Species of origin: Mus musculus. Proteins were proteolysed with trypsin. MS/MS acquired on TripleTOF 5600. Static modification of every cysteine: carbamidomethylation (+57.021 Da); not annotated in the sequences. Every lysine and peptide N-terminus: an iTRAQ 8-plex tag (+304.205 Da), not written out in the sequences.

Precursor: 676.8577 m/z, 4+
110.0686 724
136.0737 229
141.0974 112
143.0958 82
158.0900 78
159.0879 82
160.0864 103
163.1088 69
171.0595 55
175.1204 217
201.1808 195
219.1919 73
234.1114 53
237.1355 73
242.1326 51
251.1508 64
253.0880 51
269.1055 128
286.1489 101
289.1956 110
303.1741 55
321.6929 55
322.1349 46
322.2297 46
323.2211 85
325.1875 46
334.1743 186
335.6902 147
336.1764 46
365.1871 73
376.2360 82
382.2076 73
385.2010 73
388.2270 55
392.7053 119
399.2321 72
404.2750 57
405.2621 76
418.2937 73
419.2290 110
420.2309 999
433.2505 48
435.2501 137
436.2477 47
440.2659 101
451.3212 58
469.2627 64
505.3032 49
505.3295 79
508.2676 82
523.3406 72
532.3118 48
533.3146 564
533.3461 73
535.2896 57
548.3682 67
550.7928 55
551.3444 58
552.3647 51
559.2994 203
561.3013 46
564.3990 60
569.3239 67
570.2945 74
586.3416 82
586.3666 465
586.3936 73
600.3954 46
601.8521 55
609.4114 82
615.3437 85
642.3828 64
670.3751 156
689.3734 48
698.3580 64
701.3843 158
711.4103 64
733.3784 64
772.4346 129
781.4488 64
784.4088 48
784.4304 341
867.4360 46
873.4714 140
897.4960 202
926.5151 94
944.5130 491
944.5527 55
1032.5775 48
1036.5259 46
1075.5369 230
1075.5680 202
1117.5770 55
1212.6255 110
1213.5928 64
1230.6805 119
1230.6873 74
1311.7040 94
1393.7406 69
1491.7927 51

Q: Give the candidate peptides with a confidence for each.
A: DIHNIYGLYVHMATADGLIQR - high

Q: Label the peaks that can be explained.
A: 110.0686: imm(H), 136.0737: imm(Y), 158.0900: y1-NH3, 175.1204: y1, 237.1355: internal-VH, 251.1508: internal-IH, 269.1055: internal-HM, 286.1489: y2-NH3, 303.1741: y2, 334.1743: internal-IYG, 335.6902: b3²⁺, 399.2321: y3-NH3, 505.3295: a2, 533.3146: b2, 550.7928: b7-NH3²⁺, 559.2994: b7²⁺, 586.3666: y5, 642.3828: a3, 670.3751: b3, 701.3843: y6, 772.4346: y7, 784.4304: b4, 873.4714: y8, 897.4960: b5, 926.5151: y9-H2O, 944.5130: y9, 1075.5680: y10, 1117.5770: b7, 1212.6255: y11, 1230.6805: b8, 1311.7040: y12, 1393.7406: b9

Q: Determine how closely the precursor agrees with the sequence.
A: We calculate m/z 676.8600, so the error is -3.4 ppm.